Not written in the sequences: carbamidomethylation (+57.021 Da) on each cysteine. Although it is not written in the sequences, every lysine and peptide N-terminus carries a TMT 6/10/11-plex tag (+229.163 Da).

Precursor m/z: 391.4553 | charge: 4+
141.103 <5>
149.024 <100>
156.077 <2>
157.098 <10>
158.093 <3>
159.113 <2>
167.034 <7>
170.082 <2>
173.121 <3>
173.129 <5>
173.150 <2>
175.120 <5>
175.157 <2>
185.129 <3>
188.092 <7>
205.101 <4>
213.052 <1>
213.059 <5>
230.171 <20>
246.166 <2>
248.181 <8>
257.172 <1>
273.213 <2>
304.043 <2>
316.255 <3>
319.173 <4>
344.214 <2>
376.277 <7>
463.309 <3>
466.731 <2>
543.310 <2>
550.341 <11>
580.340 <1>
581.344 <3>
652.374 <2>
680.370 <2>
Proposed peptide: NAGAHHDAQLSGR [very likely]
Precursor mass error: +0.5 ppm | Explained intensity: 17% | Precursor neutral mass: 1561.792 Da
Peak labels:
175.120  y(1)+
319.173  y(3)+
344.214  b(1)+
543.310  b(4)+
680.370  b(5)+
466.731  b(7)++
158.093  y(1)-NH3+
652.374  a(5)+
230.171  cleaved tag

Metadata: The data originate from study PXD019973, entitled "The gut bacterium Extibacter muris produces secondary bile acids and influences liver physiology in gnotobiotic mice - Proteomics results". The material is from Mus musculus. Conditions of this sample: material: liver. Peptides were produced with trypsin as the protease. Measurements were performed with Q Exactive HF as the instrument.